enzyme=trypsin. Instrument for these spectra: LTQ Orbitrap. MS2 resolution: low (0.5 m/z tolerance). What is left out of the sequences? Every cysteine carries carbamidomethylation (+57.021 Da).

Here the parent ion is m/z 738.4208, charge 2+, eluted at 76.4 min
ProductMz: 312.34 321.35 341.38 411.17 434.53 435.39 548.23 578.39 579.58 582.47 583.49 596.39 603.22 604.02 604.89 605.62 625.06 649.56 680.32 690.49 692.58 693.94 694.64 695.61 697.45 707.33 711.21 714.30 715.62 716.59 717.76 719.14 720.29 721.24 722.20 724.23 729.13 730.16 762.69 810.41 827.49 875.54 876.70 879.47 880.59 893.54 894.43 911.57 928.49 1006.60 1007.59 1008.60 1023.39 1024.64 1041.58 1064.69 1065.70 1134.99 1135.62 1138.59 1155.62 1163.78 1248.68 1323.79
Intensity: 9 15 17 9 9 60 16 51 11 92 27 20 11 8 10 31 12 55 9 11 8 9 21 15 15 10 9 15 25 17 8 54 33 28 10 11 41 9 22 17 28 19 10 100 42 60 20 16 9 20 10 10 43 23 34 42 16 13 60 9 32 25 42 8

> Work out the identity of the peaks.
321.35	y3
435.39	y4
649.56	y6
893.54	y8
1135.62	y10
1248.68	y11
625.06	y11++
341.38	b3
714.30	b6
827.49	b7
928.49	b8
1041.58	b9
1155.62	b10
1323.79	b12
875.54	y8-H2O
697.45	b6-NH3
810.41	b7-NH3
911.57	b8-NH3
1138.59	b10-NH3
729.13	prec-H2O++
876.70	y8-H2O M+1
894.43	y8 M+1

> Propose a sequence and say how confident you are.
1. NLINQMLTINPAK[Label:13C(6)], 99%

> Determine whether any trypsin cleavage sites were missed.
No missed sites.